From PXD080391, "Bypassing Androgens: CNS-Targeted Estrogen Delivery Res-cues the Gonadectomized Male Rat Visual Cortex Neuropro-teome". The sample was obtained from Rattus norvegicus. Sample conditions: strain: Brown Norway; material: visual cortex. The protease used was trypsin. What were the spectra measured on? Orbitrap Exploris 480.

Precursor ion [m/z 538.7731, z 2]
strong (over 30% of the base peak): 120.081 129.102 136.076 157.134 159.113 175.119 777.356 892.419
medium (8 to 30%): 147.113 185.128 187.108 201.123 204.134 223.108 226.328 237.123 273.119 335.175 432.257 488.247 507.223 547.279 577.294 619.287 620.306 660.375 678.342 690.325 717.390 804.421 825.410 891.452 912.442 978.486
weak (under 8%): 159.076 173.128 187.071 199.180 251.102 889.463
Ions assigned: 147.113 is y1 +K, 204.134 is y2 +G, 335.175 is y3 +M, 507.223 is y5 +GD, 620.306 is y6 +L, 892.419 is y9 +SGQ, 185.128 is b2 +AI, 129.102 is y1-18, 187.108 is y2-17, 157.134 is a2, 273.119 is internal SGQ
Best hit: AISGQLGDMGK
Estimated probability: 99%
Calculated mass: 1075.5332 Da
Protein match: Protein piccolo (Pclo, Q9JKS6)
Protein positions: 1065-1075
Taxon: Rattus norvegicus